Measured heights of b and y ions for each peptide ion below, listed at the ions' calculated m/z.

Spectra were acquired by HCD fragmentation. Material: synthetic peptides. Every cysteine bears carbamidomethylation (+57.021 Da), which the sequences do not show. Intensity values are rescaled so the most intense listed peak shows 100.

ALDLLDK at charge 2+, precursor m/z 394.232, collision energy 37
(262.140,100) <y2>
(147.113,46) <y1>
(375.224,40) <y3>
(603.335,28) <y5>
(185.128,19) <b2>
(488.308,17) <y4>
(300.155,7) <b3>
(716.419,3) <y6>

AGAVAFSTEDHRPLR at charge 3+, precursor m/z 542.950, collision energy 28
(664.839,100) <y11^2>
(629.320,58) <y10^2>
(200.103,27) <b3>
(339.712,27) <y5^2>
(555.786,23) <y9^2>
(271.182,20) <y4^2>
(714.373,18) <y12^2>
(299.171,13) <b4>
(129.066,7) <b2>
(370.208,6) <b5>
(678.416,6) <y5>
(778.402,6) <y14^2>
(749.892,5) <y13^2>
(512.270,4) <y8^2>
(175.119,3) <y1>
(705.357,3) <b8>
(385.256,2) <y3>
(397.225,1) <y6^2>
(461.746,1) <y7^2>
(517.277,1) <b6>

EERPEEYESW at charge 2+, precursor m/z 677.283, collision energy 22
(1062.438,100) <b8>
(292.129,97) <y2>
(1149.469,73) <b9>
(205.097,61) <y1>
(933.395,26) <b7>
(770.332,21) <b6>
(575.238,17) <b9^2>
(531.722,14) <b8^2>
(415.194,10) <b3>
(584.235,7) <y4>
(421.172,6) <y3>
(939.373,6) <y7>
(641.289,5) <b5>
(1095.474,3) <y8>
(259.092,2) <b2>
(467.201,2) <b7^2>
(713.278,1) <y5>

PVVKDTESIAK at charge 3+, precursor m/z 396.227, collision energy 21
(495.777,100) <y9^2>
(545.311,74) <y10^2>
(418.266,26) <y4>
(446.243,26) <y8^2>
(763.383,22) <y7>
(147.113,20) <y1>
(197.128,19) <b2>
(270.163,12) <b5^2>
(218.150,11) <y2>
(385.208,11) <b7^2>
(547.309,11) <y5>
(856.441,10) <b8>
(428.724,9) <b8^2>
(648.356,9) <y6>
(485.266,8) <b9^2>
(891.478,8) <y8>
(320.687,6) <b6^2>
(324.682,4) <y6^2>
(331.234,4) <y3>
(520.785,4) <b10^2>
(296.197,3) <b3>
(539.319,2) <b5>
(769.409,2) <b7>
(969.525,2) <b9>
(382.195,1) <y7^2>
(424.292,1) <b4>
(640.366,1) <b6>

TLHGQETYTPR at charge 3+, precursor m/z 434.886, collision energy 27
(536.283,100) <y4>
(373.219,68) <y3>
(272.172,46) <y2>
(537.278,45) <b5>
(637.330,27) <y5>
(666.321,26) <b6>
(767.368,13) <b7>
(175.119,12) <y1>
(352.198,12) <b3>
(384.188,9) <b7^2>
(333.664,7) <b6^2>
(215.139,5) <b2>
(268.645,5) <y4^2>
(544.760,5) <y9^2>
(269.143,4) <b5^2>
(409.219,4) <b4>
(187.113,3) <y3^2>
(766.373,3) <y6>
(136.589,2) <y2^2>
(319.169,2) <y5^2>
(601.302,2) <y10^2>
(930.432,2) <b8>
(951.453,1) <y8>